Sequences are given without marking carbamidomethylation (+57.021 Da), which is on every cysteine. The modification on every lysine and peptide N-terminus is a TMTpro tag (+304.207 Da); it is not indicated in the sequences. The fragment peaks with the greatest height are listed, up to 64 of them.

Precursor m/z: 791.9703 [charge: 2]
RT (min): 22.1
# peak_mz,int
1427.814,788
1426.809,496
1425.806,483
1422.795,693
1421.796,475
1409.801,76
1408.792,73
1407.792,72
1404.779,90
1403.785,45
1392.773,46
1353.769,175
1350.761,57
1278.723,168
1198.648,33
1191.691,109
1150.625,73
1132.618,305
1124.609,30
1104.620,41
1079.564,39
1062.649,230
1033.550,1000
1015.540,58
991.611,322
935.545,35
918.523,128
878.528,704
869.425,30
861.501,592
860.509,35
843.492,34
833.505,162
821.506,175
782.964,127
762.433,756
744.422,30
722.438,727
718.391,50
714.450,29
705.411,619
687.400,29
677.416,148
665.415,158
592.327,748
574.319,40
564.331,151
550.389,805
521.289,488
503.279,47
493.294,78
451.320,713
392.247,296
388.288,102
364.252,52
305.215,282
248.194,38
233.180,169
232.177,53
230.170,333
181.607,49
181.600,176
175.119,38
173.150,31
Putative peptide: SEALGVGDVK
Probability correct: 99%
PTMs: only the fixed ones | Formula: C57[13C]14H121N13[15N]4O22 | Error: +2.4 ppm | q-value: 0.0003 | From protein: Testin (Tes, P47226) | Protein positions: 189-198 | Taxon: Mus musculus | Measured neutral mass: 1581.926 Da | Residues whose order the peaks leave open: none
Peaks accounted for: {"y1 +K": 451.320, "y2 +V": 550.389, "y3 +D": 665.415, "y4 +G": 722.438, "y5 +V": 821.506, "y6 +G": 878.528, "y7 +L": 991.611, "y8 +A": 1062.649, "y9 +E": 1191.691, "b1 +S": 392.247, "b2 +E": 521.289, "b3 +A": 592.327, "b4 +L": 705.411, "b5 +G": 762.433, "b6 +V": 861.501, "b7 +G": 918.523, "b8 +D": 1033.550, "b9 +V": 1132.618, "y6-H2O": 860.509, "b2-H2O": 503.279, "b3-H2O": 574.319, "b4-H2O": 687.400, "b5-H2O": 744.422, "b6-H2O": 843.492, "b8-H2O": 1015.540, "a1": 364.252, "a2": 493.294, "a3": 564.331, "a4": 677.416, "a6": 833.505, "a9": 1104.620, "precursor-H2O 2+": 782.964, "tag ion": 305.215}

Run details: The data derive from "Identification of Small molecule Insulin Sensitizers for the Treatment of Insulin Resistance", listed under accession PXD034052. The sample material stems from Mus musculus. Recorded for this sample: multiplex: pooled TMTpro-16plex channels of mixed experimental conditions. Digestion was done with trypsin. Spectra from Orbitrap Eclipse, fragmentation method HCD.